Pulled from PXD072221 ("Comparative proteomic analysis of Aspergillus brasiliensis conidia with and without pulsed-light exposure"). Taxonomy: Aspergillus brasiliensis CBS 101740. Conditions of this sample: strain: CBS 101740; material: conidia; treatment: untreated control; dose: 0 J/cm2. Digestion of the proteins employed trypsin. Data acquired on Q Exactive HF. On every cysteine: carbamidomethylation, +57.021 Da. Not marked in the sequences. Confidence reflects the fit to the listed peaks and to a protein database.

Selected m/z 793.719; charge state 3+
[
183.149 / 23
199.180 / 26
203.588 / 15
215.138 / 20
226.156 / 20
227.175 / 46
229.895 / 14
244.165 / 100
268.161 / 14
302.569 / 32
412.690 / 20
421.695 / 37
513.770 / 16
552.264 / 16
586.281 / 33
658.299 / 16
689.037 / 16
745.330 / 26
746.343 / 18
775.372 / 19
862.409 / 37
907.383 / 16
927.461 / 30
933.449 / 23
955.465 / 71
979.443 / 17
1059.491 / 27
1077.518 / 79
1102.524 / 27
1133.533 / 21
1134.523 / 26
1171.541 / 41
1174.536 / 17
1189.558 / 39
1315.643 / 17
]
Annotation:
* 244.165 = y2
* 775.372 = y7
* 862.409 = y8
* 933.449 = y9
* 1077.518 = y11
* 658.299 = b5
* 745.330 = b6
* 421.695 = b7²⁺
* 955.465 = b8
* 1102.524 = b9
* 1189.558 = b10
* 226.156 = y2-H2O
* 1059.491 = y11-H2O
* 412.690 = b7-H2O²⁺
* 1171.541 = b10-H2O
* 586.281 = b10-H2O²⁺
* 927.461 = a8
Sequence: GERWESPIFSIGSASESSDIPK, probability 0.99
Modifications: none | Chemical formula: C104H159N27O37 | Theoretical neutral mass: 2378.1390 Da | Intensity explained: 64% | Neutral mass: 2378.135 Da | Residues whose order the peaks leave open: G1-E5, G12-S13, E16-I20, P21-K22